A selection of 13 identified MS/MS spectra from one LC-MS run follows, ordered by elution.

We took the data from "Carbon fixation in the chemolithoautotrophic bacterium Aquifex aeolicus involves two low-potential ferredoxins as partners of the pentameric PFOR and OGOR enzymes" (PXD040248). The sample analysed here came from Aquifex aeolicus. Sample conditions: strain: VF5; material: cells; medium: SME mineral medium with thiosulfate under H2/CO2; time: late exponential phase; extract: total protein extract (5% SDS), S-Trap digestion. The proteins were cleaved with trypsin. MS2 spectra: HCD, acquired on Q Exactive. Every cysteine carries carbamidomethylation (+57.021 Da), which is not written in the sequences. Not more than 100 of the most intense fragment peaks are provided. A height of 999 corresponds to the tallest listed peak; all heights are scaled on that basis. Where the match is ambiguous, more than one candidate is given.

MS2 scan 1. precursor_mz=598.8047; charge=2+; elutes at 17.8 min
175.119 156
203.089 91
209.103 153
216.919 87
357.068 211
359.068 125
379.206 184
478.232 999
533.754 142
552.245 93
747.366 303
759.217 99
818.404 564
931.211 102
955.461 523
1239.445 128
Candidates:
1. LQHAQEVSER | 90%
Mods: none; Calculated mass: 1195.5945 Da; Share of listed intensity explained: 76%; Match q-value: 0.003; Neutral mass: 1195.595 Da
Peak assignments:
- 175.119: y(1)
- 209.103: int(HA)
- 379.206: b(3)
- 478.232: y(8)++
- 533.754: y(9)-NH3++
- 747.366: y(6)
- 818.404: y(7)
- 955.461: y(8)

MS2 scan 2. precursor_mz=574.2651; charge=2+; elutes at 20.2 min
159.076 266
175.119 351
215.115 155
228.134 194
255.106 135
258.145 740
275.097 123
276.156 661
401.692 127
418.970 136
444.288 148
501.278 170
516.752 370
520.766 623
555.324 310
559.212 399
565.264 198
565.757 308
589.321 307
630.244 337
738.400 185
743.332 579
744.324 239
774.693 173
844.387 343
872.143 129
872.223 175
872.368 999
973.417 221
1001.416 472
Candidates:
1. DRDGDALEEK | 99%
Mods: none; Calculated mass: 1146.5153 Da; Share of listed intensity explained: 60%; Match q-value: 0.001; Neutral mass: 1146.516 Da
Peak assignments:
- 255.106: b(2)-NH3
- 258.145: y(2)-H2O
- 276.156: y(2)
- 516.752: y(9)++
- 559.212: b(5)
- 565.264: p-H2O++
- 565.757: p-NH3++
- 589.321: y(5)
- 630.244: b(6)
- 743.332: b(7)
- 872.368: b(8)
- 973.417: a(9)
- 1001.416: b(9)

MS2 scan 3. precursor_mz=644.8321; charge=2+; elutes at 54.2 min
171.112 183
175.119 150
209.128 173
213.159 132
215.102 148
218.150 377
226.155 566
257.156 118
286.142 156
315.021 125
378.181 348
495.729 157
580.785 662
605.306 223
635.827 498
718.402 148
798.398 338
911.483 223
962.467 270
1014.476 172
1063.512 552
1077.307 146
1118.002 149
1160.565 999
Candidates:
1. KPTDELNICAK | 99%
Mods: only the fixed ones; Calculated mass: 1287.6493 Da; Share of listed intensity explained: 79%; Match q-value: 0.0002; Neutral mass: 1287.650 Da
Peak assignments:
- 209.128: b(2)-NH3
- 218.150: y(2)
- 226.155: b(2)
- 286.142: b(5)++
- 378.181: y(3)
- 580.785: y(10)++
- 605.306: y(5)
- 635.827: p-H2O++
- 718.402: y(6)
- 798.398: b(7)
- 911.483: b(8)
- 962.467: y(8)
- 1063.512: y(9)
- 1160.565: y(10)

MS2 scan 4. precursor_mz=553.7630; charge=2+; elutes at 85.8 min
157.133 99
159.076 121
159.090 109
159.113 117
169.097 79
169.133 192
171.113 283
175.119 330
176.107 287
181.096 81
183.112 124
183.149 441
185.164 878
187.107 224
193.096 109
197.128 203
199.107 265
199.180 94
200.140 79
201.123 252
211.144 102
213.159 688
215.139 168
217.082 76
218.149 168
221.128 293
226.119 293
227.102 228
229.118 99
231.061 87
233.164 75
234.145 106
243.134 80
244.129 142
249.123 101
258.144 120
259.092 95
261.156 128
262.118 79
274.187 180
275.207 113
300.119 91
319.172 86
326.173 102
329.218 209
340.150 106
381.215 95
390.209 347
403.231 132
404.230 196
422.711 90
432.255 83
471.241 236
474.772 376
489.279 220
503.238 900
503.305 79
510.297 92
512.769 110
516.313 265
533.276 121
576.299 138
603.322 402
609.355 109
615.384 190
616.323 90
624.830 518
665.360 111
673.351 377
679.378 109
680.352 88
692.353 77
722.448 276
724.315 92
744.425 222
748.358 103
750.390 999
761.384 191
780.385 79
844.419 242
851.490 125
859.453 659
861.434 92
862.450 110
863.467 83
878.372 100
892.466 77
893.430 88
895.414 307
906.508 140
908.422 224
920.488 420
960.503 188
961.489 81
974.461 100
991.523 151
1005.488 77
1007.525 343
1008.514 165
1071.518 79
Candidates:
1. TPM(ox)DIEWAK | 85%
Mods: oxidation on M3; Calculated mass: 1105.5114 Da; Share of listed intensity explained: 17%; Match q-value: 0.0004; Neutral mass: 1105.511 Da
Peak assignments:
- 159.090: Imm-W
- 171.113: a(2)
- 181.096: b(2)-H2O
- 199.107: b(2)
- 200.140: y(2)-H2O
- 201.123: y(2)-NH3
- 218.149: y(2)
- 404.230: y(3)
- 471.241: y(8)-CH4SO++
- 503.238: y(8)++
- 533.276: y(4)
- 761.384: y(6)
- 844.419: y(7)-CH4SO
- 908.422: y(7)
- 1005.488: y(8)

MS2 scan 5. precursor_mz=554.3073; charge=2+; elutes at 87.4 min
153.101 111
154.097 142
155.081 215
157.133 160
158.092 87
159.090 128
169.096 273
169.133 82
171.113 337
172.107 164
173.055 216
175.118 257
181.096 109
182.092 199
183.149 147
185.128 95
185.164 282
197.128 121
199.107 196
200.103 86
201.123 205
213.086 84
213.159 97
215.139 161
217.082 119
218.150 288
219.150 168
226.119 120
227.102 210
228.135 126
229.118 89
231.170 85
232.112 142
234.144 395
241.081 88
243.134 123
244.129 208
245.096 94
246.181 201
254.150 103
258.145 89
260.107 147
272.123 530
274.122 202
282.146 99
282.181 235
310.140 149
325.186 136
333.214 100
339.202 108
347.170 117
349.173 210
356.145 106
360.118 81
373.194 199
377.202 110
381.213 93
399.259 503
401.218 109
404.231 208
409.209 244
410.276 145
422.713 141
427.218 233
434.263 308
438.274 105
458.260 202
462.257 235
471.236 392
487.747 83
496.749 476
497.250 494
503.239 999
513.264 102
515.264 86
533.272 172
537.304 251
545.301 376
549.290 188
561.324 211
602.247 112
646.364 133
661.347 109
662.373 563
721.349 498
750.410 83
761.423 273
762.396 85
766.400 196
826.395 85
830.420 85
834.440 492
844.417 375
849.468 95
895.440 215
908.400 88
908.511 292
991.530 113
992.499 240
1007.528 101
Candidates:
1. QAFVLDTSVK | 99%
Mods: none; Calculated mass: 1106.5972 Da; Share of listed intensity explained: 15%; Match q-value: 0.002; Neutral mass: 1106.600 Da
Peak assignments:
- 172.107: a(2)
- 182.092: b(2)-H2O
- 200.103: b(2)
- 246.181: y(2)
- 333.214: y(3)
- 347.170: b(3)
- 434.263: y(4)
- 545.301: p-H2O++
- 549.290: y(5)
- 662.373: y(6)
- 844.417: b(8)-H2O
- 908.511: y(8)

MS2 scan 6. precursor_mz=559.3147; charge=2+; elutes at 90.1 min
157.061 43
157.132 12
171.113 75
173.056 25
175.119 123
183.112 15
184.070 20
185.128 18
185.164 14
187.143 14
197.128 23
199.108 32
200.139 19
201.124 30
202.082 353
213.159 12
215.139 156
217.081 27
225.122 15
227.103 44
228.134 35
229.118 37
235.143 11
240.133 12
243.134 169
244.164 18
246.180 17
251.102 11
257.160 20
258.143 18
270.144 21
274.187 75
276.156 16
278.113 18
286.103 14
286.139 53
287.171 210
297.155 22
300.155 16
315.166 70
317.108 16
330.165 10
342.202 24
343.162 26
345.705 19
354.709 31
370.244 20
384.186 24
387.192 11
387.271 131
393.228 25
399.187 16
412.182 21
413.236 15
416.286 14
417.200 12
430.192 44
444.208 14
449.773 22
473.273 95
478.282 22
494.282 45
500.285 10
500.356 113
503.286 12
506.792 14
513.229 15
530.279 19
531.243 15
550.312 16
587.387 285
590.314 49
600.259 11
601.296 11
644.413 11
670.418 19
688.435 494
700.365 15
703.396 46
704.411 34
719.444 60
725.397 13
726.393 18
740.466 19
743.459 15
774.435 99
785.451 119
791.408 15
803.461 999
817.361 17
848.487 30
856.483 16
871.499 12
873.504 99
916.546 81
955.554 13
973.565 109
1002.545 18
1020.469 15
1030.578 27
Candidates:
1. SGGLDTSIIVR | 99%
Mods: none; Calculated mass: 1116.6139 Da; Share of listed intensity explained: 69%; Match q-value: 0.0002; Neutral mass: 1116.615 Da
Peak assignments:
- 171.113: int(GL)
- 175.119: y(1)
- 183.112: int(SI-H2O)
- 184.070: b(3)-H2O
- 185.164: int(IV-CO)
- 201.124: int(SI)
- 202.082: b(3)
- 213.159: int(IV)
- 217.081: int(DT)
- 228.134: int(GGL)
- 229.118: int(LD)
- 257.160: y(2)-NH3
- 274.187: y(2)
- 286.139: int(GLD)
- 287.171: a(4)
- 297.155: b(4)-H2O
- 315.166: b(4)
- 330.165: int(LDT)
- 343.162: int(GGLD)
- 370.244: y(3)-NH3
- 387.271: y(3)
- 393.228: y(7)-H2O++
- 412.182: b(5)-H2O
- 417.200: int(LDTS)
- 430.192: b(5)
- 449.773: y(8)-H2O++
- 478.282: y(9)-H2O++
- 500.356: y(4)
- 506.792: y(10)-H2O++
- 513.229: b(6)-H2O
- 531.243: b(6)
- 550.312: p-H2O++
- 587.387: y(5)
- 600.259: b(7)-H2O
- 670.418: y(6)-H2O
- 688.435: y(6)
- 785.451: y(7)-H2O
- 803.461: y(7)
- 916.546: y(8)
- 955.554: y(9)-H2O
- 973.565: y(9)

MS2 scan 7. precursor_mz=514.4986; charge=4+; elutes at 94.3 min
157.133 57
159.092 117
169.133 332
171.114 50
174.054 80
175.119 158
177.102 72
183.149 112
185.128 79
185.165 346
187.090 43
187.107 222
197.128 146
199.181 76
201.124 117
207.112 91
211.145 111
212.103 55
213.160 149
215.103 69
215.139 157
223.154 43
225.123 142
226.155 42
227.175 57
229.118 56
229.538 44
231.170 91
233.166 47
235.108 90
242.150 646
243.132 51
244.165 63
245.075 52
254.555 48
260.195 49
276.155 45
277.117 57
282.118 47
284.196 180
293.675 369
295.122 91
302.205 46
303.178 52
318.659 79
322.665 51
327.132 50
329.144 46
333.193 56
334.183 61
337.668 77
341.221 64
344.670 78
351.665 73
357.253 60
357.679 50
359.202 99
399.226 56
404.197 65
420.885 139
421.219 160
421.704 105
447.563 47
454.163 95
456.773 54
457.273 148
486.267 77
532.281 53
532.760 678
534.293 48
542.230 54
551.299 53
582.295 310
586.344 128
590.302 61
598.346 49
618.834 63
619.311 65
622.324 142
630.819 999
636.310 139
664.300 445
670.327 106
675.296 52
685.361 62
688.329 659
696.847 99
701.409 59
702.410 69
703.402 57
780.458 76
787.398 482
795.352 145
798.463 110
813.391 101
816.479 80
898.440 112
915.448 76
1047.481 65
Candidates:
1. GSHN(deam)GPLMPVSFEDARPSR | 95%
Mods: deamidation on N4; Calculated mass: 2053.9640 Da; Share of listed intensity explained: 33%; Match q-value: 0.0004; Neutral mass: 2053.965 Da
Peak assignments:
- 175.119: y(1)
- 282.118: b(3)
- 293.675: y(5)++
- 359.202: y(3)
- 420.885: y(11)+++
- 421.219: y(11)+++ isotope
- 454.163: b(5)
- 532.760: y(9)++
- 582.295: y(10)++
- 586.344: y(5)
- 630.819: y(11)++
- 636.310: a(7)
- 664.300: b(7)
- 675.296: int(PVSFED)
- 795.352: b(8)
- 813.391: y(7)-NH3
- 1047.481: y(9)-NH3

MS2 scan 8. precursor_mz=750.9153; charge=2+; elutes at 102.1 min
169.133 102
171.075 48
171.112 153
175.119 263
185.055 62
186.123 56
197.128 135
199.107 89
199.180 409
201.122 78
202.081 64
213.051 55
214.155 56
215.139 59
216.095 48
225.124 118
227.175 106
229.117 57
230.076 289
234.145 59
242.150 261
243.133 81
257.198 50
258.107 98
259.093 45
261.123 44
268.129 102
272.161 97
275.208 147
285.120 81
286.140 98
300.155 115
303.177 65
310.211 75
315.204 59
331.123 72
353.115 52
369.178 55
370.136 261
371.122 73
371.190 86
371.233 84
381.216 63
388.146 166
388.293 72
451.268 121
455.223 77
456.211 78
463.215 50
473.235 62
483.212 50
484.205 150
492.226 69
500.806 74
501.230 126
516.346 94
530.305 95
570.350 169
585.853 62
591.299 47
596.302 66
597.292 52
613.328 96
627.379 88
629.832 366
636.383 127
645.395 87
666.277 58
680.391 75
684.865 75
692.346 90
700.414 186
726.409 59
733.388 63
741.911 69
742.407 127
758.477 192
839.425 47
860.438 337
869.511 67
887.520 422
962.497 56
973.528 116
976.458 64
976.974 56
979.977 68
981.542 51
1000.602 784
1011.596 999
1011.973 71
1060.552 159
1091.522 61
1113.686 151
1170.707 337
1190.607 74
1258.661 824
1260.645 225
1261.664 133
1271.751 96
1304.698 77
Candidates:
1. DNTGLLELEQIKK | 99%
Mods: none; Calculated mass: 1499.8195 Da; Share of listed intensity explained: 36%; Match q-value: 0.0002; Neutral mass: 1499.816 Da
Peak assignments:
- 202.081: a(2)
- 213.051: b(2)-NH3
- 230.076: b(2)
- 257.198: y(2)-H2O
- 272.161: int(TGL)
- 275.208: y(2)
- 331.123: b(3)
- 370.136: b(4)-H2O
- 371.122: b(4)-NH3
- 371.190: int(LEQ)
- 371.233: y(6)-NH3++
- 388.146: b(4)
- 388.293: y(3)
- 473.235: a(5)
- 484.205: b(5)-NH3
- 500.806: y(8)++
- 501.230: b(5)
- 516.346: y(4)
- 585.853: y(10)++
- 596.302: b(6)-H2O
- 597.292: b(6)-NH3
- 627.379: y(5)-H2O
- 636.383: y(11)++
- 645.395: y(5)
- 741.911: p-H2O++
- 742.407: p-NH3++
- 758.477: y(6)
- 869.511: y(7)-H2O
- 887.520: y(7)
- 1000.602: y(8)
- 1113.686: y(9)
- 1170.707: y(10)
- 1271.751: y(11)

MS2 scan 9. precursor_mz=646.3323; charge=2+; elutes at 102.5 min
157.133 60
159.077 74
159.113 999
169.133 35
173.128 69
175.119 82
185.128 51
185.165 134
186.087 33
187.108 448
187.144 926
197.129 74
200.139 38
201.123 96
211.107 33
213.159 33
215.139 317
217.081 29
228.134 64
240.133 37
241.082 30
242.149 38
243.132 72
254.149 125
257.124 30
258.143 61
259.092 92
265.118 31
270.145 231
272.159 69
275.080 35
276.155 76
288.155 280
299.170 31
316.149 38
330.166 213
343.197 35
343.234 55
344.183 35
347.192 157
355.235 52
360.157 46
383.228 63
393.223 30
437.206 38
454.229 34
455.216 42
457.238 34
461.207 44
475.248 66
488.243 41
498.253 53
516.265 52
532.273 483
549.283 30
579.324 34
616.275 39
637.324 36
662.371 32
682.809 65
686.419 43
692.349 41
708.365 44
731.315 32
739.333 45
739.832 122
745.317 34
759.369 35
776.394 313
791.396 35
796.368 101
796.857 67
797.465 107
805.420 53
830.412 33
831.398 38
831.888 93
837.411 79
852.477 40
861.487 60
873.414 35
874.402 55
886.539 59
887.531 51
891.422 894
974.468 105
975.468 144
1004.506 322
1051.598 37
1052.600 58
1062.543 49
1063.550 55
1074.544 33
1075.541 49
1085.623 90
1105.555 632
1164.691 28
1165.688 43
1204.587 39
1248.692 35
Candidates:
1. SVTLDMLGQAEK | 99%
Mods: none; Calculated mass: 1290.6490 Da; Share of listed intensity explained: 66%; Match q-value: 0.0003; Neutral mass: 1290.650 Da
Peak assignments:
- 159.113: a(2)
- 173.128: int(VT-CO)
- 186.087: int(GQ)
- 187.108: b(2)
- 187.144: int(TL-CO)
- 197.129: int(TL-H2O)
- 201.123: int(VT)
- 215.139: int(TL)
- 257.124: int(GQA)
- 258.143: y(2)-H2O
- 270.145: b(3)-H2O
- 276.155: y(2)
- 288.155: b(3)
- 299.170: int(LGQ)
- 330.166: y(3)-NH3
- 347.192: y(3)
- 360.157: int(LDM)
- 383.228: b(4)-H2O
- 437.206: y(8)-H2O++
- 457.238: y(4)-H2O
- 461.207: int(TLDM)
- 475.248: y(4)
- 498.253: b(5)-H2O
- 516.265: b(5)
- 532.273: y(5)
- 637.324: p-H2O++
- 759.369: y(7)-NH3
- 776.394: y(7)
- 873.414: y(8)-H2O
- 874.402: y(8)-NH3
- 891.422: y(8)
- 1004.506: y(9)
- 1105.555: y(10)

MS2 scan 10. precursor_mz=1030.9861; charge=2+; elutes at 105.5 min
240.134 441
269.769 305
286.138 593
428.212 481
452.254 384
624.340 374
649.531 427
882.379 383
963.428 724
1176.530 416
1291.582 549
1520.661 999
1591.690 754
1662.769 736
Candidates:
1. EGVLAATQDNVDSDLQEEK | 90%
Mods: none; Calculated mass: 2059.9546 Da; Share of listed intensity explained: 73%; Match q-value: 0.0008; Neutral mass: 2059.958 Da
Peak assignments:
- 286.138: b(3)
- 452.254: b(5)-H2O
- 624.340: b(7)-H2O
- 963.428: y(8)
- 1176.530: y(10)
- 1291.582: y(11)
- 1520.661: y(13)
- 1591.690: y(14)
- 1662.769: y(15)

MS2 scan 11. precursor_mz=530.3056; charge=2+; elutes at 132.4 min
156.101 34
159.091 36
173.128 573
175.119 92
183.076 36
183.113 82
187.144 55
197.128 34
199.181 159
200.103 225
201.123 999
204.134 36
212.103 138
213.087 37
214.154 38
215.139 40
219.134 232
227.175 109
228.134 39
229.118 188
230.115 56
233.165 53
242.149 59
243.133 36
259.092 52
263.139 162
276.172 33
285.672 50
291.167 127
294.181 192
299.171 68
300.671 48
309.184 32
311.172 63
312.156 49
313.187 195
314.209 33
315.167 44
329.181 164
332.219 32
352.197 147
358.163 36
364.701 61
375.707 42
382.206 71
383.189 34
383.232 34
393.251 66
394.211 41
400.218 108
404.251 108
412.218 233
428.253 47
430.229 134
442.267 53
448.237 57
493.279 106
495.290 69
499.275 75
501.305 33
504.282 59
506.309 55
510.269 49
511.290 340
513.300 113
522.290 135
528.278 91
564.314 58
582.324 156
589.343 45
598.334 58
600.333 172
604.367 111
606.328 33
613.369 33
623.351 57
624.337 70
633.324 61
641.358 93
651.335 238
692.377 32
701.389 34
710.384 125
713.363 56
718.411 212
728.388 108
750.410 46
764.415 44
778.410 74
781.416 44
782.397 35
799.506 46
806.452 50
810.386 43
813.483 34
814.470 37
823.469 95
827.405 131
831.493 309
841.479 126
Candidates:
1. SIQTVAQLLS | 99%
Mods: none; Calculated mass: 1058.5972 Da; Share of listed intensity explained: 43%; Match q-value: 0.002; Neutral mass: 1058.597 Da
Peak assignments:
- 173.128: a(2)
- 183.113: b(2)-H2O
- 201.123: b(2)
- 219.134: y(2)
- 299.171: int(VAQ)
- 311.172: b(3)-H2O
- 312.156: b(3)-NH3
- 313.187: int(AQL)
- 314.209: y(3)-H2O
- 329.181: b(3)
- 332.219: y(3)
- 400.218: int(QTVA)
- 412.218: b(4)-H2O
- 430.229: b(4)
- 442.267: y(4)-H2O
- 511.290: b(5)-H2O
- 513.300: y(5)-H2O
- 582.324: b(6)-H2O
- 600.333: b(6)
- 710.384: b(7)-H2O
- 728.388: b(7)
- 813.483: a(8)
- 823.469: b(8)-H2O
- 841.479: b(8)

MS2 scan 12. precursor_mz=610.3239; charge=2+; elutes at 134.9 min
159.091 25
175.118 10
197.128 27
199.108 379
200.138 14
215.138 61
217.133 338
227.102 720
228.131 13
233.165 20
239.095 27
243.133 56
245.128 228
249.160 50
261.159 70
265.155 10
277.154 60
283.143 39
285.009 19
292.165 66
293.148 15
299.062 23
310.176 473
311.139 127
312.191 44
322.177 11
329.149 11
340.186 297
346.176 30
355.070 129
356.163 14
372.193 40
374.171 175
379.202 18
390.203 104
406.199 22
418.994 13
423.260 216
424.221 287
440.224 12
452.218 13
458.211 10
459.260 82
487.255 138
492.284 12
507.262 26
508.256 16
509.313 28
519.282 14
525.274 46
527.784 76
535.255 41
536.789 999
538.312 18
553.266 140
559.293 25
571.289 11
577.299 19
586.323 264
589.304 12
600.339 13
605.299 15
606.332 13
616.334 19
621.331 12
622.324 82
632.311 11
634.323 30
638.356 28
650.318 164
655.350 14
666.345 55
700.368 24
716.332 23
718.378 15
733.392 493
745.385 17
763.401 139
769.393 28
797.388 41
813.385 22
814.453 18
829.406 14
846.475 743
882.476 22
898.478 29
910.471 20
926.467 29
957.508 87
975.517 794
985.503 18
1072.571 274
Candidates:
1. FPEIFYLYK | 99%
Mods: none; Calculated mass: 1218.6325 Da; Share of listed intensity explained: 88%; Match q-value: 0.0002; Neutral mass: 1218.633 Da
Peak assignments:
- 199.108: int(PE-CO)
- 215.138: int(EI-CO)
- 217.133: a(2)
- 227.102: int(PE)
- 233.165: int(IF-CO)
- 243.133: int(EI)
- 245.128: b(2)
- 249.160: int(YL-CO)
- 261.159: int(IF)
- 277.154: int(YL)
- 283.143: int(FY-CO)
- 292.165: y(2)-H2O
- 293.148: y(2)-NH3
- 310.176: y(2)
- 311.139: int(FY)
- 322.177: int(PEI-H2O)
- 340.186: int(PEI)
- 346.176: a(3)
- 356.163: b(3)-H2O
- 372.193: int(EIF-H2O)
- 374.171: b(3)
- 390.203: int(EIF)
- 423.260: y(3)
- 424.221: int(IFY)
- 459.260: a(4)
- 487.255: b(4)
- 527.784: y(8)-H2O++
- 536.789: y(8)++
- 553.266: int(EIFY)
- 586.323: y(4)
- 606.332: a(5)
- 634.323: b(5)
- 650.318: int(PEIFY)
- 733.392: y(5)
- 763.401: int(PEIFYL)
- 769.393: a(6)
- 797.388: b(6)
- 846.475: y(6)
- 882.476: a(7)
- 910.471: b(7)
- 957.508: y(7)-H2O
- 975.517: y(7)
- 1072.571: y(8)

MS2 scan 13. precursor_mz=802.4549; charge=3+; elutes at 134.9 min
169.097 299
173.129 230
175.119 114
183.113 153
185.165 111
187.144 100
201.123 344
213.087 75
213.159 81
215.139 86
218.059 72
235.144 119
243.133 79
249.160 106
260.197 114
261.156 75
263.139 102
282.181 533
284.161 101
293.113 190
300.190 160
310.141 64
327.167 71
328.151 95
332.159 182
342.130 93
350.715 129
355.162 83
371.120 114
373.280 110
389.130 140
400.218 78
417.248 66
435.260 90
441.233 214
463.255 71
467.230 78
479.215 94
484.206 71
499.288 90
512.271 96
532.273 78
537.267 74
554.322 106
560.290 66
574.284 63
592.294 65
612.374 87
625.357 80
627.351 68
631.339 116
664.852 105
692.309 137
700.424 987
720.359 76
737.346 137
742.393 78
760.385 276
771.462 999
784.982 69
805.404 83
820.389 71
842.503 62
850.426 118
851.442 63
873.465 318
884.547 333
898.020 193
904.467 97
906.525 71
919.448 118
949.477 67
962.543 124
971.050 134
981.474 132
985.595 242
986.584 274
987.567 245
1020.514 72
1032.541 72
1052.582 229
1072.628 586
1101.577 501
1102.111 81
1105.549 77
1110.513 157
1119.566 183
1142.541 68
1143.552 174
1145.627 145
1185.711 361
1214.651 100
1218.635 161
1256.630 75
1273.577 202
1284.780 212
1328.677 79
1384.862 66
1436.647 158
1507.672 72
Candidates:
1. ISVYEQDGKVVLSTIAPTELLK as its M+2 isotope | 99%
Mods: none; Calculated mass: 2402.3308 Da; Share of listed intensity explained: 60%; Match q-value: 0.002; Neutral mass: 2404.343 Da (M+2 peak)
Peak assignments:
- 169.097: int(AP)
- 173.129: a(2)
- 183.113: b(2)-H2O
- 185.165: int(VL-CO)
- 187.144: y(3)++
- 201.123: b(2)
- 213.159: int(VL)
- 215.139: int(TI)
- 235.144: int(VY-CO)
- 243.133: int(EL)
- 260.197: y(2)
- 263.139: int(VY)
- 282.181: b(3)-H2O
- 293.113: int(YE)
- 300.190: b(3)
- 310.141: int(PTE-H2O)
- 328.151: int(PTE)
- 350.715: y(6)++
- 373.280: y(3)
- 400.218: int(DGKV)
- 435.260: a(4)
- 441.233: int(PTEL)
- 463.255: b(4)
- 479.215: int(SVYE)
- 554.322: int(PTELL)
- 560.290: b(10)++
- 574.284: b(5)-H2O
- 592.294: b(5)
- 700.424: y(6)
- 720.359: b(6)
- 771.462: y(7)
- 784.982: y(15)++
- 842.503: y(16)++
- 884.547: y(8)
- 898.020: y(17)-NH3++
- 906.525: y(17)++
- 962.543: y(18)-NH3++
- 971.050: y(18)++
- 985.595: y(9)
- 1020.514: b(9)
- 1052.582: y(19)++
- 1072.628: y(10)
- 1102.111: y(20)++
- 1119.566: b(10)
- 1145.627: y(21)++
- 1185.711: y(11)
- 1218.635: b(11)
- 1284.780: y(12)